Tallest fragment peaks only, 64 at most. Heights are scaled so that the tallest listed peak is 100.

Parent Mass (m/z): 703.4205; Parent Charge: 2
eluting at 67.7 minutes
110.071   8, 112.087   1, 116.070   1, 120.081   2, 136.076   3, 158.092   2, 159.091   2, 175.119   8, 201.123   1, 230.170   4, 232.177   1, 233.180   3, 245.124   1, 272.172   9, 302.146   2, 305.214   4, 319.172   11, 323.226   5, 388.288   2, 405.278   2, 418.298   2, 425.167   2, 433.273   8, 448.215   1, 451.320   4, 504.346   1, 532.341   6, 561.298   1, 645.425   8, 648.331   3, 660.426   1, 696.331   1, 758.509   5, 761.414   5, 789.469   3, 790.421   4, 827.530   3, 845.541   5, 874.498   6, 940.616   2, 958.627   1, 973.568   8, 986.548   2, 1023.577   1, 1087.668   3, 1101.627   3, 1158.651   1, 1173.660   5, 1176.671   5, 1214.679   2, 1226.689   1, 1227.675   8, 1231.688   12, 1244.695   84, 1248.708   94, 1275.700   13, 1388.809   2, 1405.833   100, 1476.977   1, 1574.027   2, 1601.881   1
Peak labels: 175.119 -> y1 +R, 319.172 -> y3 +GS, 448.215 -> y4 +E, 561.298 -> y5 +L, 648.331 -> y6 +S, 761.414 -> y7 +L, 874.498 -> y8 +L, 973.568 -> y9 +V, 433.273 -> b1 +[+304.2071]-Q, 532.341 -> b2 +V, 645.425 -> b3 +L, 758.509 -> b4 +L, 845.541 -> b5 +S, 958.627 -> b6 +L, 1087.668 -> b7 +E, 158.092 -> y1-17, 245.124 -> y2-17, 302.146 -> y3-17, 827.530 -> b5-18, 940.616 -> b6-18, 405.278 -> a1, 504.346 -> a2, 1405.833 -> prec, 112.087 -> R-17 immonium, 305.214 -> intact tag
Shortlist: {"[+304.2071]-QVLLSLEGSR": "99%"}
PTMs: a TMTpro tag on the N-terminus
Molecular formula: C55[13C]7H109N15[15N]2O19
Calculated monoisotopic mass: 1404.8261 Da
Explained intensity: 40%
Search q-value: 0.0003
Protein: Chondroitin sulfate proteoglycan 4 (Cspg4, Q00657)
Species: Rattus norvegicus
Measured neutral mass: 1404.826 Da

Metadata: Sample organism: Rattus norvegicus. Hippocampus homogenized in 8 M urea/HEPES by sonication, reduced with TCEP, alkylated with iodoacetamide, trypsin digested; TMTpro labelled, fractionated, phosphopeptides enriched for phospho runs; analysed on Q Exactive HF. Conditions of this sample: material: hippocampus; time: aged (70 weeks old at start); tmt mix: ethanol gavage and water gavage rats; fraction: 8. Enzyme used for proteolysis: trypsin. Instrument = Q Exactive HF.